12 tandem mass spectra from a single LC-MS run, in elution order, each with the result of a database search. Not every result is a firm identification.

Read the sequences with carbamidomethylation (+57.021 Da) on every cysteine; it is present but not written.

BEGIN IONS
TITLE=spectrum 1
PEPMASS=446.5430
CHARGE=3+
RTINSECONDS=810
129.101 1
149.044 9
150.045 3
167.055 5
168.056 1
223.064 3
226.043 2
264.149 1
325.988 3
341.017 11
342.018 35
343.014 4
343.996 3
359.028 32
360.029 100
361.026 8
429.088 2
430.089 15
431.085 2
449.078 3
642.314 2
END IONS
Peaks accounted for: 129.101 -> y_1-H2O, 264.149 -> y_5++, 642.314 -> y_6
Call: M[Oxidation]KEYQDAHTAK (about even, 60%)
Observed mass: 1336.607 Da

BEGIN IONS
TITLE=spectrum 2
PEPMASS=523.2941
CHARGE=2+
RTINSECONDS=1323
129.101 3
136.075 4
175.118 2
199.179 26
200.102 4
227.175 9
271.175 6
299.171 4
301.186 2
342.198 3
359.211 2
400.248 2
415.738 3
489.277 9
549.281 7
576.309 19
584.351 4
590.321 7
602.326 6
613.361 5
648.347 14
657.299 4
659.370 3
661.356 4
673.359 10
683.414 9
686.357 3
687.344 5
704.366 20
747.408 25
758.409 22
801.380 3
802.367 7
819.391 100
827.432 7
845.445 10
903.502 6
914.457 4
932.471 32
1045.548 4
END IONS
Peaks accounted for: 175.118 -> y_1, 200.102 -> b_3, 271.175 -> a_4, 299.171 -> b_4, 549.281 -> y_4, 584.351 -> y_5-CH4SO, 648.347 -> y_5, 683.414 -> y_6-CH4SO, 903.502 -> y_8
Call: AAGVVVQM[Oxidation]VR (highly likely, 90%)
PTMs: oxidation on M8 | Chemical formula: C44H80N14O13S | Monoisotopic mass: 1044.5750 Da | Mass error: -1.3 ppm | Intensity explained: 13% | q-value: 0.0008 | Organism: Drosophila melanogaster | Observed mass: 1044.574 Da | Order taken from the database: Q7-V9
Probable second peptide in the scan: LSSPATLNSR, 2+, precursor 523.29. Ions: 489.277 -> y_4, 590.321 -> y_5, 661.356 -> y_6, 758.409 -> y_7, 845.445 -> y_8, 932.471 -> y_9

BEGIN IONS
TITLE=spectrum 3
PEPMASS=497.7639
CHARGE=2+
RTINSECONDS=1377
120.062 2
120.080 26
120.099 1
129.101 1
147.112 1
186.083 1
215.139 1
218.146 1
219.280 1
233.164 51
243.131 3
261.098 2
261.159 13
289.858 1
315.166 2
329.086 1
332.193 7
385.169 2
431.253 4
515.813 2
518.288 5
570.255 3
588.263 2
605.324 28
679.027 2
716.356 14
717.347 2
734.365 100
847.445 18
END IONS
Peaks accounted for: 120.080 -> immonium F, 129.101 -> y_1-H2O, 147.112 -> y_1, 215.139 -> internal LE-CO, 218.146 -> y_2, 233.164 -> a_2, 243.131 -> internal LE, 261.159 -> b_2, 315.166 -> y_3-NH3, 332.193 -> y_3, 431.253 -> y_4, 518.288 -> y_5, 605.324 -> y_6, 716.356 -> y_7-H2O, 717.347 -> y_7-NH3, 734.365 -> y_7, 847.445 -> y_8
Call: FLESSVNAK (almost certain, 99%)
PTMs: none | Chemical formula: C44H71N11O15 | Monoisotopic mass: 993.5131 Da | Mass error: +0.1 ppm | Intensity explained: 93% | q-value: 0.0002 | Observed mass: 993.513 Da | Order taken from the database: none

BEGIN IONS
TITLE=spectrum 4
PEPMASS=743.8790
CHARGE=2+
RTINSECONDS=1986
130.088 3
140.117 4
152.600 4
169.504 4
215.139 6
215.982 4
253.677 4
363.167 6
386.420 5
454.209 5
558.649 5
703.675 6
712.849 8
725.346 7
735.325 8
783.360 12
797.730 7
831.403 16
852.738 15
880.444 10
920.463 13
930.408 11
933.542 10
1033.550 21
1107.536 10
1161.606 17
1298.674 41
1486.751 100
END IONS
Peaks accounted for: 454.209 -> b_4, 920.463 -> y_8, 1033.550 -> y_9, 1161.606 -> y_10, 1298.674 -> y_11, 1486.751 -> precursor
Call: TSHQLDEISSTLR (highly likely, 90%)
PTMs: none | Chemical formula: C61H103N19O24 | Monoisotopic mass: 1485.7423 Da | Mass error: +0.7 ppm | Intensity explained: 54% | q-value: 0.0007 | Organism: Drosophila melanogaster | Observed mass: 1485.743 Da | Order taken from the database: T1-S2, D6-R13

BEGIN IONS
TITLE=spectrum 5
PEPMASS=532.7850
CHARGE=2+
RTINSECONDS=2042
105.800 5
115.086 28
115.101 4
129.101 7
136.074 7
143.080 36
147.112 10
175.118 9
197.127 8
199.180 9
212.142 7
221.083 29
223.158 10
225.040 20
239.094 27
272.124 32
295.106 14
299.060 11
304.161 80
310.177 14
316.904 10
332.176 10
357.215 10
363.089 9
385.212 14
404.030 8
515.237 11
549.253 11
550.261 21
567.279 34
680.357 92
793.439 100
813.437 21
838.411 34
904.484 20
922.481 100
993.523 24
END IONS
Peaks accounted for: 115.086 -> a_2, 129.101 -> y_1-H2O, 136.074 -> immonium Y, 143.080 -> b_2, 147.112 -> y_1, 272.124 -> b_3, 310.177 -> y_2, 332.176 -> y_5-NH3++, 357.215 -> a_4, 385.212 -> b_4, 550.261 -> y_4-NH3, 567.279 -> y_4, 680.357 -> y_5, 793.439 -> y_6, 904.484 -> y_7-H2O, 922.481 -> y_7, 993.523 -> y_8
Call: AAELLQEYK (almost certain, 99%)
PTMs: none | Chemical formula: C48H77N11O16 | Monoisotopic mass: 1063.5550 Da | Mass error: +0.4 ppm | Intensity explained: 62% | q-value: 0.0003 | Organism: Drosophila melanogaster | Observed mass: 1063.555 Da | Order taken from the database: Q6-E7

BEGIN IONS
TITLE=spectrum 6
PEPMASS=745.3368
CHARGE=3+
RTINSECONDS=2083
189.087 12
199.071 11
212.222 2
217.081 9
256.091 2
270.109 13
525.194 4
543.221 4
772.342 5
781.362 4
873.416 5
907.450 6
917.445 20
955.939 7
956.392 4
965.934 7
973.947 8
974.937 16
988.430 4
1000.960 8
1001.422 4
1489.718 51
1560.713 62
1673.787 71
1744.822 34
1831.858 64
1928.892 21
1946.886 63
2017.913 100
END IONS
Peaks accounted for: 189.087 -> a_2, 199.071 -> b_2-H2O, 217.081 -> b_2, 270.109 -> b_3-H2O, 772.342 -> y_13-NH3++, 917.445 -> y_7, 973.947 -> y_17++, 988.430 -> b_10, 1000.960 -> y_18-NH3++, 1560.713 -> y_13, 1673.787 -> y_14, 1744.822 -> y_15, 1831.858 -> y_16, 1928.892 -> y_17-H2O, 1946.886 -> y_17, 2017.913 -> y_18
Call: DTADSALANEVDDHRDQFSK (highly likely, 90%)
PTMs: none | Chemical formula: C91H140N28O38 | Monoisotopic mass: 2232.9883 Da | Mass error: +0.1 ppm | Intensity explained: 81% | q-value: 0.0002 | Organism: Drosophila melanogaster | Observed mass: 2232.989 Da | Order taken from the database: D1-T2, A8-E10, V11-D13, H14-K20

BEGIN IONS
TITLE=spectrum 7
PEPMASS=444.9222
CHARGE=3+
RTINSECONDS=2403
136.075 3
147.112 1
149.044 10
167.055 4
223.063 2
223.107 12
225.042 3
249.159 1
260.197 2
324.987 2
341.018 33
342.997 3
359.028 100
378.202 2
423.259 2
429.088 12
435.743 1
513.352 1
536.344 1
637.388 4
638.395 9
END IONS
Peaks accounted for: 136.075 -> immonium Y, 249.159 -> a_2, 513.352 -> y_4
Call: YLSELDVPIKR (about even, 60%)
Observed mass: 1331.745 Da

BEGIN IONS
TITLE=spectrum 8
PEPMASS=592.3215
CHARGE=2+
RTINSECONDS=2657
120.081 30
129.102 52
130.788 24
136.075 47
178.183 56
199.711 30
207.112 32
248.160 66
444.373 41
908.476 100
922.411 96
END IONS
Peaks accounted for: 120.081 -> immonium F, 129.102 -> y_1-H2O, 248.160 -> y_2, 908.476 -> y_8
Call: KFGFEIVDTK (about even, 60%)
Observed mass: 1182.628 Da

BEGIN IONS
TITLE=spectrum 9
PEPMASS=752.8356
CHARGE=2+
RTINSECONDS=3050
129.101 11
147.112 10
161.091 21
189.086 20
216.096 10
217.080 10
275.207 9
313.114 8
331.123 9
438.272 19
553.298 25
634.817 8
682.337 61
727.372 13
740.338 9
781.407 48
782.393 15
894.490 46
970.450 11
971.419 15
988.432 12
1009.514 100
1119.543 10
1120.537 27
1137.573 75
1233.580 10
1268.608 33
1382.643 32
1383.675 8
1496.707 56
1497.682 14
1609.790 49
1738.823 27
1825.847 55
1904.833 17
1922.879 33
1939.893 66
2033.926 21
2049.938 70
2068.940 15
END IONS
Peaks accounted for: 189.086 -> a_2, 217.080 -> b_2, 727.372 -> y_5
Call: SEADM[Oxidation]EVYLFER (about even, 60%)
Observed mass: 1503.657 Da
Probable second peptide in the scan: TSQNSELNNMQDLVEDYKK, 3+, precursor 752.69. Ions: 147.112 -> y_1, 275.207 -> y_2, 438.272 -> y_3, 553.298 -> y_4, 682.337 -> y_5, 781.407 -> y_6, 894.490 -> y_7, 988.432 -> b_9, 1009.514 -> y_8, 1137.573 -> y_9, 1496.707 -> y_12, 1609.790 -> y_13, 1738.823 -> y_14

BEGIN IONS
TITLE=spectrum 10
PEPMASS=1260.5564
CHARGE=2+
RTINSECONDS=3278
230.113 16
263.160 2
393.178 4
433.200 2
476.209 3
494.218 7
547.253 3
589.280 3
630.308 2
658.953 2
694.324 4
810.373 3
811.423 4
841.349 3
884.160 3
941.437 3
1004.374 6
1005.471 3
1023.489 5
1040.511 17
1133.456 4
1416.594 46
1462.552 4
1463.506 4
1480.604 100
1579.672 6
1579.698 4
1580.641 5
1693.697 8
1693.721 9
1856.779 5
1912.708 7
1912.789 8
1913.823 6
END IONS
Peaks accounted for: 230.113 -> b_2, 393.178 -> b_3, 433.200 -> y_4, 476.209 -> b_4-H2O, 494.218 -> b_4, 547.253 -> y_5, 694.324 -> y_6, 810.373 -> b_7-NH3, 841.349 -> y_7, 941.437 -> b_8, 1023.489 -> b_9-NH3, 1040.511 -> b_9, 1133.456 -> y_9, 1480.604 -> y_12, 1579.672 -> y_13, 1693.721 -> y_14, 1856.779 -> y_15, 1913.823 -> y_16
Call: TQYTLGYNVPSYEYM[Oxidation]FNDGNK (almost certain, 99%)
PTMs: oxidation on M15 | Chemical formula: C113H158N26O38S | Monoisotopic mass: 2519.0951 Da | Mass error: +1.2 ppm | Intensity explained: 64% | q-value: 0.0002 | Observed mass: 2519.098 Da | Order taken from the database: T1-Q2, P10-Y12, E13-Y14, D18-K21

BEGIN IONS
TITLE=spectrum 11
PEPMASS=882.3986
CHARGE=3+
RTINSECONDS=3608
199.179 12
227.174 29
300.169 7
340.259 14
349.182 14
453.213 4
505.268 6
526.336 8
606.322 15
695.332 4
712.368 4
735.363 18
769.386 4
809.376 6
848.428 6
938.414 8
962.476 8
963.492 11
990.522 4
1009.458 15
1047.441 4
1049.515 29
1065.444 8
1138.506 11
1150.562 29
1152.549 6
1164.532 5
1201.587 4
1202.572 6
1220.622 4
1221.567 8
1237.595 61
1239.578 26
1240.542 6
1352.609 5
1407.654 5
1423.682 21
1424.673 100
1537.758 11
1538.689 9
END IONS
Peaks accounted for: 453.213 -> y_3, 695.332 -> y_5, 809.376 -> y_6, 938.414 -> y_7, 1009.458 -> y_8, 1047.441 -> b_10-H2O, 1065.444 -> b_10, 1138.506 -> y_9, 1352.609 -> y_11
Call: VVDM[Oxidation]DTSETAVELTEAENELYDR (highly likely, 90%)
PTMs: oxidation on M4 | Chemical formula: C109H173N27O47S | Monoisotopic mass: 2644.1698 Da | Mass error: +1.6 ppm | Intensity explained: 12% | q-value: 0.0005 | Observed mass: 2644.174 Da | Order taken from the database: V1-A10, V11-E12, L13-T14, E19-L20, Y21-R23

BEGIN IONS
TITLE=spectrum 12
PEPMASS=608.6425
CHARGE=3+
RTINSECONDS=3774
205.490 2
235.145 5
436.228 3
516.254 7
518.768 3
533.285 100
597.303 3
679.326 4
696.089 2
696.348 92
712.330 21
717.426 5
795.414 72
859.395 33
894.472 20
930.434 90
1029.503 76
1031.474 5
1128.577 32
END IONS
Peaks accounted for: 436.228 -> y_3, 516.254 -> y_4-NH3, 533.285 -> y_4, 597.303 -> b_5, 679.326 -> y_5-NH3, 696.348 -> y_5, 712.330 -> b_6, 795.414 -> y_6, 859.395 -> b_7, 894.472 -> y_7, 930.434 -> b_8, 1029.503 -> b_9, 1128.577 -> b_10
Call: KGTYFDFAVVYPNFR (almost certain, 99%)
PTMs: none | Chemical formula: C89H122N20O22 | Monoisotopic mass: 1822.9043 Da | Mass error: +0.8 ppm | Intensity explained: 96% | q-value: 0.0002 | Organism: Drosophila melanogaster | Observed mass: 1822.906 Da | Order taken from the database: K1-F5, N13-R15

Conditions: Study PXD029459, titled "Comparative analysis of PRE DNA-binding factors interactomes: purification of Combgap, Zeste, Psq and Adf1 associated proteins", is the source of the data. Material from Drosophila melanogaster was analysed. Recorded for this sample: strain: S2 cells; material: nuclear extract; extract: immunoprecipitation eluate. Protease used: trypsin. What were the spectra measured on? Orbitrap Fusion Lumos.